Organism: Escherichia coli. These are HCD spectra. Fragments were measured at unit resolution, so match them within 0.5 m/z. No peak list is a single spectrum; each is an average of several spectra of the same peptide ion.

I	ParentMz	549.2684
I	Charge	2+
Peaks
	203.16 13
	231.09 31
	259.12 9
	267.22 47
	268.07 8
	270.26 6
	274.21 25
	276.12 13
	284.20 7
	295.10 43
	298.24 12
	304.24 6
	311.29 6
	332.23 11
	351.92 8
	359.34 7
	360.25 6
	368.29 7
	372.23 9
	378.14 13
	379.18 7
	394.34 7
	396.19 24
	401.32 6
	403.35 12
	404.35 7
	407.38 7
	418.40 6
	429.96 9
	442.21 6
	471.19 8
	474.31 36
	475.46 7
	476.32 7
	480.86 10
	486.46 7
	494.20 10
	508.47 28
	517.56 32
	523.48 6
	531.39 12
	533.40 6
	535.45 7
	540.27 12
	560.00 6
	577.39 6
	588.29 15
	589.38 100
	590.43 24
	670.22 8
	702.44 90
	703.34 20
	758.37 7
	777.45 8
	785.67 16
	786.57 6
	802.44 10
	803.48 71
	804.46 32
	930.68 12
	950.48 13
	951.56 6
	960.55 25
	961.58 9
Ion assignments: 267.22 is a2+, 274.21 is y2+, 295.10 is b2+, 351.92 is y6++, 368.29 is a3+, 378.14 is b3-H2O+, 396.19 is b3+, 403.35 is y3+, 474.31 is y4+, 475.46 is y4+ iso1, 540.27 is p-H2O++, 589.38 is y5+, 590.43 is y5+ iso1, 702.44 is y6+, 703.34 is y6+ iso1, 803.48 is y7+, 804.46 is y7+ iso1, 950.48 is y8+, 951.56 is y8+ iso1
Shortlist:
1) M(+15.99)FTIN(+0.98)AEVR (confidence 99%)
Modified residues: oxidation on M1 and deamidation on N5 | Calculated mass: 1096.5223 Da | Share of listed intensity explained: 56% | Backbone bonds with an ion: 7 of 8 | Source protein: Large ribosomal subunit protein bL25 (rplY, P68919)